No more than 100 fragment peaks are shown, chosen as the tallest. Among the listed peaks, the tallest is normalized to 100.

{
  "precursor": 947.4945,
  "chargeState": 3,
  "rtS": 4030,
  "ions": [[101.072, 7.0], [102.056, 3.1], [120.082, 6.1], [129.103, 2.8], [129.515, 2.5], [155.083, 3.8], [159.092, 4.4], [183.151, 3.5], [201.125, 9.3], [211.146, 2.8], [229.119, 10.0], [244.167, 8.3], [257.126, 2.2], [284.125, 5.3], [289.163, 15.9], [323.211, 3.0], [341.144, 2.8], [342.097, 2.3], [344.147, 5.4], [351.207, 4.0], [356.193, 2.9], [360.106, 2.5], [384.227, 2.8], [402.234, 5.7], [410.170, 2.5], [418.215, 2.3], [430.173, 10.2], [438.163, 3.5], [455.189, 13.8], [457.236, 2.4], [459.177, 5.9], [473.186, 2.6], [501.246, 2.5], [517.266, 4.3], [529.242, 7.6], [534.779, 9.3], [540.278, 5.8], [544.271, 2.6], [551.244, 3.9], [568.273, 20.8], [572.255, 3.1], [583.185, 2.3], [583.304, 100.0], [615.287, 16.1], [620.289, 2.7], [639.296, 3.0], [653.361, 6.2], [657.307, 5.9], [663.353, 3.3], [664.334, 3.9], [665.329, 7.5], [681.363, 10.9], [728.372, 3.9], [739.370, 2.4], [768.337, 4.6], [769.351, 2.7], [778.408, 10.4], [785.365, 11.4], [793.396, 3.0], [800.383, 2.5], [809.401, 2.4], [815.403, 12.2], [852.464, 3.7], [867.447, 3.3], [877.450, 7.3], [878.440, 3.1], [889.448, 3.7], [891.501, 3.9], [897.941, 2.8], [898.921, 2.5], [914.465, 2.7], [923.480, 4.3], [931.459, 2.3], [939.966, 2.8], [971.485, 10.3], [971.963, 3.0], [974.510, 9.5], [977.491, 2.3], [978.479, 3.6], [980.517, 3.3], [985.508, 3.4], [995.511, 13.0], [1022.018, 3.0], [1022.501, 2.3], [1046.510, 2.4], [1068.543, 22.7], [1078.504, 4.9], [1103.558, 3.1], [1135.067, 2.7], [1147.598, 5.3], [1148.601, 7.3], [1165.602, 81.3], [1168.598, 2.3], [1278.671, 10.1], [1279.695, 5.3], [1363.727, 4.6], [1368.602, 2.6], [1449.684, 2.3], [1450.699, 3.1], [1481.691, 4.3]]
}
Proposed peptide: WDQVQQPLPGEGNILPPGVSLPNDGGR
Certainty: fairly confident
Lower-ranked matches: none in contention
Formula: C125H194N36O40; Explained intensity: 63%; Bonds covered: 15 of 26; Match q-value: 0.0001; Neutral mass: 2839.462 Da; Order taken from the database: W1-Q3, P7-L8, P9-N13, P22-D24, G25-R27
Matched peaks: 101.072 -> imm. Q, 102.056 -> imm. E, 155.083 -> internal PG, 159.092 -> imm. W, 183.151 -> internal PL-CO, 201.125 -> internal SL, 211.146 -> internal PL, 257.126 -> internal QQ, 284.125 -> internal PGE, 289.163 -> y3, 341.144 -> internal PGEG, 356.193 -> internal QVQ, 430.173 -> b3, 455.189 -> internal PGEGN, 501.246 -> a4, 529.242 -> b4, 534.779 -> y11^2, 568.273 -> internal PGEGNI, 583.304 -> y12^2, 615.287 -> y6, 639.296 -> b5-H2O, 657.307 -> b5, 728.372 -> y7, 768.337 -> b6-NH3, 785.365 -> b6, 815.403 -> y8, 914.465 -> y9, 923.480 -> y19^2, 971.485 -> y10, 977.491 -> b8-H2O, 978.479 -> b8-NH3, 1068.543 -> y11, 1147.598 -> y12-H2O, 1148.601 -> y12-H2O isotope, 1165.602 -> y12, 1278.671 -> y13, 1449.684 -> b13, 1450.699 -> b13 isotope

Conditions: Species: Saccharomyces cerevisiae. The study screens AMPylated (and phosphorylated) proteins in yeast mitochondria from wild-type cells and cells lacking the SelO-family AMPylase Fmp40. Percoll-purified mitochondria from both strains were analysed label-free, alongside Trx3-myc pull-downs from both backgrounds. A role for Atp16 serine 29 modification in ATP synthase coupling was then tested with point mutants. The sample: material: mitochondria; genotype: fmp40 deletion; method: Orbitrap Exploris 480, DDA positive mode. Digestion: trypsin. The data were collected using HCD fragmentation.